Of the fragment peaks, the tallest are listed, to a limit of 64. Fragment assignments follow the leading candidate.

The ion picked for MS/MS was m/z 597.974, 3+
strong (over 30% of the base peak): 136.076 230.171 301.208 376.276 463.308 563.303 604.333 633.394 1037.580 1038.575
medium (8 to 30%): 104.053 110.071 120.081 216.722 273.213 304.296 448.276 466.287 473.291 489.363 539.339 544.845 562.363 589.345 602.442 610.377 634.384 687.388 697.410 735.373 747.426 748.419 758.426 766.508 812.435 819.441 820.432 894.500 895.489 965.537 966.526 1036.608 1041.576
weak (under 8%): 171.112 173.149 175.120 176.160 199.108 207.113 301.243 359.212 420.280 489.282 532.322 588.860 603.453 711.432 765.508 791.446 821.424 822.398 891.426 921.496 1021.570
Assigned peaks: Imm-M (104.053) | Imm-F (120.081) | cleaved tag (230.171) | y_1 (376.276) | y_2 (463.308) | b_3 (473.291) | b_4 (604.333) | y_3 (610.377) | y_4 (697.410) | b_5 (735.373) | y_5 (812.435) | b_6 (822.398) | b_7-18 (891.426)
Candidates:
- (+229.16)-TAAMMSSADSFSK(+229.16) | firm, 98%
PTMs: a TMT 6/10/11-plex tag on the N-terminus and a TMT 6/10/11-plex tag on K13 | Calculated monoisotopic mass: 1790.8949 Da | Bonds covered: 9 of 12 | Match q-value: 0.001 | From protein: Syntaxin-binding protein 5 (Stxbp5, Q9WU70) | Position in protein: 1123-1135 | Species: Rattus norvegicus

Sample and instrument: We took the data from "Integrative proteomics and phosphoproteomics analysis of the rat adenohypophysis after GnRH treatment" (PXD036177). The sample under study is from Rattus norvegicus. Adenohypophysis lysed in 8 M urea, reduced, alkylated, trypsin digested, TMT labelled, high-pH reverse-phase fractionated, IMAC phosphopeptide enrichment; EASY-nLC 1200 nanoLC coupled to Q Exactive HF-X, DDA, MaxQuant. Sample details: material: adenohypophysis; multiplexed conditions: negative control and GnRH (gonadorelin) treated. The protease here was trypsin. The data were collected using HCD fragmentation.